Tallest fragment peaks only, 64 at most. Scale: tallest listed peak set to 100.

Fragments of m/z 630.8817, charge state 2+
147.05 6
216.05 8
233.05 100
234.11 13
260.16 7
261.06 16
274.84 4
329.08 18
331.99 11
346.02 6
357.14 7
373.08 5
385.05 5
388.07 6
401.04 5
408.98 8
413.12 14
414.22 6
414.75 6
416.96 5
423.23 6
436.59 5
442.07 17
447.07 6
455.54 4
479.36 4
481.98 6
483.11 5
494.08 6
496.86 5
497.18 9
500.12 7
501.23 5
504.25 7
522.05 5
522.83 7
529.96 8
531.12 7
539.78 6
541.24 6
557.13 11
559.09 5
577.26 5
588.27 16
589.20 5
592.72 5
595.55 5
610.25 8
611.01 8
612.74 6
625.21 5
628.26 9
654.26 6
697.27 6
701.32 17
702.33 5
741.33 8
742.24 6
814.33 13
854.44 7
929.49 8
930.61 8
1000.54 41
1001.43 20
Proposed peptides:
1. FIADIISQLLK - 0.99
Mods: none; Elemental formula: C60H101N13O16; Calculated monoisotopic mass: 1259.7489 Da; Precursor mass error: -0.1 ppm; Explained intensity: 43%; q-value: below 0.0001; From protein: Nucleoside permease (Tery_0332, Q119L8); Organism: Trichodesmium erythraeum; Neutral mass: 1259.749 Da; Residues whose order the peaks leave open: S7-Q8
Peak assignments:
- y1, 147.05
- a2, 233.05
- y2, 260.16
- b2, 261.06
- b3, 331.99
- y3, 373.08
- b4, 447.07
- y10 2+, 557.13
- y5, 588.27
- y5 M+1, 589.20
- y6, 701.32
- y6 M+1, 702.33
- y7, 814.33
- y8, 929.49
- y9, 1000.54

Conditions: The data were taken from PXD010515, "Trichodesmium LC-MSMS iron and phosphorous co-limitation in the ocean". This one is from Trichodesmium erythraeum IMS101. Experimental condition: strain: IMS101. Digestion protease: trypsin. Note that the instrument was Orbitrap Fusion. Fragments were measured at unit resolution, so match them within 0.5 m/z.